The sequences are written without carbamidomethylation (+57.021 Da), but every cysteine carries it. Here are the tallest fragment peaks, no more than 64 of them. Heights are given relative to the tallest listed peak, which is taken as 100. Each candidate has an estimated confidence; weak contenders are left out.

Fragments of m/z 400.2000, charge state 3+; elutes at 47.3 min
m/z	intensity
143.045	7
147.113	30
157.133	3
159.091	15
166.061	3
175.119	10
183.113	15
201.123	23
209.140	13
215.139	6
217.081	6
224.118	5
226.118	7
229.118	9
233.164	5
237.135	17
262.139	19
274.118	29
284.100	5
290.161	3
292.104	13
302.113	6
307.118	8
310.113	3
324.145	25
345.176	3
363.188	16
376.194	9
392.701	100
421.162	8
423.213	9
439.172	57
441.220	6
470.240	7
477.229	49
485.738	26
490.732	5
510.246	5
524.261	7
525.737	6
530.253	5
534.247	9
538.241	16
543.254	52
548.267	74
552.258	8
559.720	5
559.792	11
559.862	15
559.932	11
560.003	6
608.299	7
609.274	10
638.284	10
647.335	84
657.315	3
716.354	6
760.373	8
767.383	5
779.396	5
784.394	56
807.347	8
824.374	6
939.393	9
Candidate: LDWHVANTDK - secure
PTMs: none
Chemical formula: C53H79N15O17
Cleavages seen: 9 of 9
Protein match: Transaldolase (TALDO1, P37837)
Position in protein: 194-203
Explained peaks: 147.11 = y(1), 159.09 = imm W, 201.12 = a(2), 209.14 = HV-28 internal, 217.08 = TD internal, 229.12 = b(2), 237.14 = HV internal, 262.14 = y(2), 274.12 = DW-28 internal, 302.11 = DW internal, 324.15 = WH internal, 345.18 = y(3)-18, 363.19 = y(3), 392.70 = y(7)^2, 423.21 = WHV internal, 439.17 = DWH internal, 477.23 = y(4), 485.74 = y(8)^2, 524.26 = a(4), 530.25 = y(5)-18, 534.25 = b(4)-18, 538.24 = DWHV internal, 543.25 = y(9)^2, 548.27 = y(5), 552.26 = b(4), 647.34 = y(6), 784.39 = y(7)

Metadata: The sample was taken from Homo sapiens. Sample details: strain: NB4; material: cells; medium: RPMI-1640; method: label-free nanoLC-MS/MS, Q Exactive, Top10 HCD. Fragmentation used: HCD.